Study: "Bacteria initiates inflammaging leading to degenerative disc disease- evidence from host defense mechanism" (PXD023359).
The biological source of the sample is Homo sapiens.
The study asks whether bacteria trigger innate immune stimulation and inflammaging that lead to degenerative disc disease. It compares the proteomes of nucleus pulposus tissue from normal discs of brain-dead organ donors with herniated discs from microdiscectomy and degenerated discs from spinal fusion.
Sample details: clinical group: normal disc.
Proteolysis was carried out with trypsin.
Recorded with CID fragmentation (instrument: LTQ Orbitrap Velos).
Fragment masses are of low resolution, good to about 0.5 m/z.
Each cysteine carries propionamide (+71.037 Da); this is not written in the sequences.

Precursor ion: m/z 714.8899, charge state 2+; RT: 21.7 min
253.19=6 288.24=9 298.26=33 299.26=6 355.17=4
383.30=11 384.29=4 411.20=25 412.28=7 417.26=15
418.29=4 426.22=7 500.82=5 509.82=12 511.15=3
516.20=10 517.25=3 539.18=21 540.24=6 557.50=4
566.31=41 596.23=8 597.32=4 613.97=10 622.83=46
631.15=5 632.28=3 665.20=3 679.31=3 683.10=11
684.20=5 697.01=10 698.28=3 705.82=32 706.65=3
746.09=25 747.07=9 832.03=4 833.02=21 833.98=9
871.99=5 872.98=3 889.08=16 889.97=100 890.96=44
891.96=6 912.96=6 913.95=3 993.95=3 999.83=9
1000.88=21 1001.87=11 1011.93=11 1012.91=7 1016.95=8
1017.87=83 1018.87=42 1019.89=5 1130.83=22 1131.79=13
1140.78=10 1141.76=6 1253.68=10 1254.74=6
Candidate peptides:
1) ALLIQGSN[+0.9840]DVEIR (prob. 0.90)
Mods: deamidation on N8
Calculated monoisotopic mass: 1427.7620 Da
Explained intensity: 55%
Species: Homo sapiens
Neutral mass: 1427.765 Da
Peak annotations:
253.19=6(unassigned) 288.24=9(y2) 298.26=33(b3) 299.26=6(unassigned) 355.17=4(unassigned)
383.30=11(a4) 384.29=4(unassigned) 411.20=25(b4) 412.28=7(b4 isotope) 417.26=15(y3 or y7++)
418.29=4(unassigned) 426.22=7(unassigned) 500.82=5(unassigned) 509.82=12(y9++) 511.15=3(a5)
516.20=10(y4) 517.25=3(y4 isotope) 539.18=21(b5) 540.24=6(b5 isotope) 557.50=4(unassigned)
566.31=41(y10++) 596.23=8(b6) 597.32=4(b6 isotope) 613.97=10(unassigned) 622.83=46(y11++)
631.15=5(y5) 632.28=3(unassigned) 665.20=3(b7-H2O) 679.31=3(y12++) 683.10=11(b7)
684.20=5(b7 isotope) 697.01=10(unassigned) 698.28=3(unassigned) 705.82=32(precursor-H2O++) 706.65=3(unassigned)
746.09=25(y6) 747.07=9(y6 isotope) 832.03=4(unassigned) 833.02=21(unassigned) 833.98=9(unassigned)
871.99=5(unassigned) 872.98=3(unassigned) 889.08=16(unassigned) 889.97=100(y8) 890.96=44(y8 isotope)
891.96=6(unassigned) 912.96=6(unassigned) 913.95=3(unassigned) 993.95=3(unassigned) 999.83=9(unassigned)
1000.88=21(unassigned) 1001.87=11(unassigned) 1011.93=11(unassigned) 1012.91=7(unassigned) 1016.95=8(unassigned)
1017.87=83(unassigned) 1018.87=42(unassigned) 1019.89=5(unassigned) 1130.83=22(unassigned) 1131.79=13(unassigned)
1140.78=10(unassigned) 1141.76=6(unassigned) 1253.68=10(unassigned) 1254.74=6(unassigned)